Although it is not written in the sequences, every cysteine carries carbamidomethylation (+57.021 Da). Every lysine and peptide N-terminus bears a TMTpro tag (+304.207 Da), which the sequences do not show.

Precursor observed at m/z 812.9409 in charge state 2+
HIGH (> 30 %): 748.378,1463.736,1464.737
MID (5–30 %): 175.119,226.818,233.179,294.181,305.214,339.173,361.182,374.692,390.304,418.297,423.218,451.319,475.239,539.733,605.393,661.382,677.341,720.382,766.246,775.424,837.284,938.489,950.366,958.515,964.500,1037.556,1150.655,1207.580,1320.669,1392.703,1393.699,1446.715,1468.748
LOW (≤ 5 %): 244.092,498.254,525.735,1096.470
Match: LGGENYVLWGGR [99%]
Intensity explained: 19%; Precursor neutral mass: 1623.867 Da
Annotated peaks: y1 (175.119), intact tag (305.214), a1 (390.304), b1 (418.297), y4 (475.239), b4 (661.382), b5 (775.424), b6 (938.489), y8 (964.500), b7 (1037.556), y11 (1207.580)

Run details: Peptides were generated by digestion with trypsin. Spectra from Orbitrap Fusion Lumos.